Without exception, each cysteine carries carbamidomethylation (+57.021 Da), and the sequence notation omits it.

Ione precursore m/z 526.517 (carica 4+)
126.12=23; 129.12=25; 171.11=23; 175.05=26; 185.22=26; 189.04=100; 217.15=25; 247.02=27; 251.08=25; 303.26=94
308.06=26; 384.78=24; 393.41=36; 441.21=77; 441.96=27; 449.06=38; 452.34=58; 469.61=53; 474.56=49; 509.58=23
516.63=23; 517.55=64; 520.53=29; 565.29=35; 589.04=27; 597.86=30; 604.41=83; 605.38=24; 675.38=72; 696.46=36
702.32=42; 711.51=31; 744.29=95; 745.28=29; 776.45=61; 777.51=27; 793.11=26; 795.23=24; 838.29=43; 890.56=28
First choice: SEPTLHYVGQTNTASVDKR
Confidence: 0.99
Modifications: none
Observed mass: 2102.039 Da
Assigned peaks:
175.05 → y1
189.04 → a2
217.15 → b2
303.26 → y2
517.55 → y4
589.04 → y11^2
604.41 → y5
605.38 → y5 13C
675.38 → y6
776.45 → y7
777.51 → y7 13C
890.56 → y8

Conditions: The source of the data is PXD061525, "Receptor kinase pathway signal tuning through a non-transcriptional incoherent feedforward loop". Species: Arabidopsis thaliana. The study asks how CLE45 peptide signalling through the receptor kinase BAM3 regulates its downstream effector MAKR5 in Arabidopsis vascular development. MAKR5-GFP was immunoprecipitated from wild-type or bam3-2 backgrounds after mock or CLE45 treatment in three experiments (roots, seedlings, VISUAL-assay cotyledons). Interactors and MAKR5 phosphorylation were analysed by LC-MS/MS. Sample conditions: treatment: CLE45 peptide; material: roots; dose: 20 nM; time: 3 h treatment; extract: anti-GFP immunoprecipitate, gel lane 15-250 kDa. Proteins were cut into peptides with trypsin. Acquisition was done on Orbitrap Fusion. Fragments were measured at unit resolution, so match them within 0.5 m/z.